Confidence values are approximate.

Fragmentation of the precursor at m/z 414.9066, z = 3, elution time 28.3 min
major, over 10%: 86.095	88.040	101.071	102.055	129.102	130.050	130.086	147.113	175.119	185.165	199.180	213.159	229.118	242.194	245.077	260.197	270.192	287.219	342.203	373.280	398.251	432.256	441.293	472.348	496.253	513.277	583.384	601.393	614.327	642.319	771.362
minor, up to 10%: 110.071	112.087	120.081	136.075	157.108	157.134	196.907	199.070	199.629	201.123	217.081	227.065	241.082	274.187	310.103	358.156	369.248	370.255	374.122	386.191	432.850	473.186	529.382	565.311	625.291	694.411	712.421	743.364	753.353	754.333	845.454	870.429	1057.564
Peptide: RLQDEEVILK (very strong)
Modified residues: none | Formula: C54H95N15O18 | Calculated mass: 1241.6980 Da | Matched intensity: 83% | Backbone bonds with an ion: 8 of 9 | Precursor neutral mass: 1241.698 Da | Stretches of unproven order: R1-L2
Annotation: y_1 (147.113); y_2 (260.197); y_3 (373.280); y_4 (472.348); y_5 (601.393); y_7 (845.454); b_2 (270.192); b_3 (398.251); b_3^2 (199.629); b_4 (513.277); b_5 (642.319); b_6 (771.362); b_7 (870.429); y_1-18 (129.102); y_1-17 (130.086); y_5-18 (583.384); y_6-18 (712.421); b_4-17 (496.253); b_5-17 (625.291); b_6-18 (753.353); b_6-17 (754.333); a_2 (242.194); a_3 (370.255); a_5 (614.327); a_6 (743.364); int VI-28 (185.165); int EV-28 (201.123); int VI (213.159); int DE-28 (217.081); int DE-18 (227.065); int EV (229.118); int DE (245.077); int EVI (342.203); int DEE (374.122); int DEEV (473.186); L/I immonium (86.095); D immonium (88.040); Q immonium (101.071); E immonium (102.055); R-17 immonium (112.087)

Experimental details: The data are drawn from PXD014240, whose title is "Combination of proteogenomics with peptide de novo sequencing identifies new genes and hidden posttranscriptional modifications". Source organism: Sordaria macrospora. Sample conditions: strain: R19027 (wild type); genotype: wild type; genome: PRJNA391581; material: mycelium; time: 7 days; medium: BMM liquid medium; method: trypsin digestion, pH 8. Protein cleavage by trypsin.